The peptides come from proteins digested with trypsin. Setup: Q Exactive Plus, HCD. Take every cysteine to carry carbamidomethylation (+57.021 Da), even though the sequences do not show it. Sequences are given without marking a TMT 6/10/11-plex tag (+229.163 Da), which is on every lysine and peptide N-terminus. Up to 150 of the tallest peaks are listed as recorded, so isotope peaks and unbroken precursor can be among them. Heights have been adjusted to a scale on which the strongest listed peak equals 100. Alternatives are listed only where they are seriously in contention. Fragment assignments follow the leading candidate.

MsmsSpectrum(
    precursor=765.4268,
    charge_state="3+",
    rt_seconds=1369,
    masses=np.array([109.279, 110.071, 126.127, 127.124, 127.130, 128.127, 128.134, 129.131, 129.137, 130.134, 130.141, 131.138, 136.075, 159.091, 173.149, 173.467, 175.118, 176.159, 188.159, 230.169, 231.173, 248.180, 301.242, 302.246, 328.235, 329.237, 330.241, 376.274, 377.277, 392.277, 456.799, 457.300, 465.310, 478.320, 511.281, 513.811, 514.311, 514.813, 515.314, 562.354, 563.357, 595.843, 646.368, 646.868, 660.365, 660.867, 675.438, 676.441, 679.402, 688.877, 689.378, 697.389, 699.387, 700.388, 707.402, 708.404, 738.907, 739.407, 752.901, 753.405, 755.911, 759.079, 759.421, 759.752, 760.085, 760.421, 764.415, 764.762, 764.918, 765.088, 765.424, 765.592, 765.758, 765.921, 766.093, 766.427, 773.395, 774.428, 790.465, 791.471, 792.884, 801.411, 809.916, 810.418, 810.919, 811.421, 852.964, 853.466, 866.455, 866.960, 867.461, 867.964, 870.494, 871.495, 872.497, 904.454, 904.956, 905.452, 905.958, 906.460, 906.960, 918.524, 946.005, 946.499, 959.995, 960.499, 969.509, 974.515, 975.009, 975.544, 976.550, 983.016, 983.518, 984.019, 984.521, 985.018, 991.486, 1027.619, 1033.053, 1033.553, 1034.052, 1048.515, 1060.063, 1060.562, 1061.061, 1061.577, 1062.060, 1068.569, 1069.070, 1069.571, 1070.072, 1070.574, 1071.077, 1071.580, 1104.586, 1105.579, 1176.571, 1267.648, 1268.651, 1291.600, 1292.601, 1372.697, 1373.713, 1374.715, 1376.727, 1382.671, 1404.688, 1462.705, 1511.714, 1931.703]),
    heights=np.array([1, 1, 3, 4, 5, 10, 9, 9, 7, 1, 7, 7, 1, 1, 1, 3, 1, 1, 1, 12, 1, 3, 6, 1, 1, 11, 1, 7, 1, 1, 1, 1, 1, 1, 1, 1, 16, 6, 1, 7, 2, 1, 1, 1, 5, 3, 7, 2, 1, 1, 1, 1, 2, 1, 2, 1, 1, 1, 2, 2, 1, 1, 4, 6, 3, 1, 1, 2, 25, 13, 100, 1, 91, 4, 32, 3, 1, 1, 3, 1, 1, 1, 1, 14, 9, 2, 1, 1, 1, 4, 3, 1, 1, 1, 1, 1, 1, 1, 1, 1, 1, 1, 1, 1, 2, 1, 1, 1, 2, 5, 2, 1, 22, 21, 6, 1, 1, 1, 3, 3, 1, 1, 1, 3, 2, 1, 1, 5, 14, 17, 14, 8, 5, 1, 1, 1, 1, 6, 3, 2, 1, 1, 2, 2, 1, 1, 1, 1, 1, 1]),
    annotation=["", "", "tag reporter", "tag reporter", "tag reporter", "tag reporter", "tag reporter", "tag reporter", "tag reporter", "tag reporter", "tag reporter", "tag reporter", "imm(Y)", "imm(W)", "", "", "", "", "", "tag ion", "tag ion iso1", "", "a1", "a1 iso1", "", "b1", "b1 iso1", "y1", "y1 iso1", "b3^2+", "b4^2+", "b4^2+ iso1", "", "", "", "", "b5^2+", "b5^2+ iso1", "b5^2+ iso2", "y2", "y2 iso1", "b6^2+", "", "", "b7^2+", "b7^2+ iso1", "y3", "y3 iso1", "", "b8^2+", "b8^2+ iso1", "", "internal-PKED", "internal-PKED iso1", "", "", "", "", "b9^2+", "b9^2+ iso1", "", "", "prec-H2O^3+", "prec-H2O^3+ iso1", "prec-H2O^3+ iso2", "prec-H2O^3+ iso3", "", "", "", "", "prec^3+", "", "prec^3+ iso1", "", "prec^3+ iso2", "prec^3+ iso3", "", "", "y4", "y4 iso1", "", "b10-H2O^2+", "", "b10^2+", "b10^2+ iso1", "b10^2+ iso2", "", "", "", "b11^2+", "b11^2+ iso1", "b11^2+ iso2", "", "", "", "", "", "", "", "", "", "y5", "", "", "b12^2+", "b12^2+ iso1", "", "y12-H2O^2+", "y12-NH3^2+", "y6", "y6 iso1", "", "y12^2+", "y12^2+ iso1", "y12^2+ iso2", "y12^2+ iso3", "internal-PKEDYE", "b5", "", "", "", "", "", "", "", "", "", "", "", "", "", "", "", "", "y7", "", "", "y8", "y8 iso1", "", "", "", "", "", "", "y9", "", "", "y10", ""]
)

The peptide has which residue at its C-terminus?
K, lysine.

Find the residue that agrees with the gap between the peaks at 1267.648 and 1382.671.
Taking the difference yields 115.023, in agreement with aspartate (D), residue mass 115.027.

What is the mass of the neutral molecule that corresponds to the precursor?
Neutral mass = 3 × (m/z − 1.00728) = 2293.259 Da.

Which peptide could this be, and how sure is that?
VPKEDYEGQDLWK
Probability correct: 0.99
Other possibilities: -

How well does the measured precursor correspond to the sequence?
Since the calculated m/z is 765.4260, the error works out to +1.0 ppm.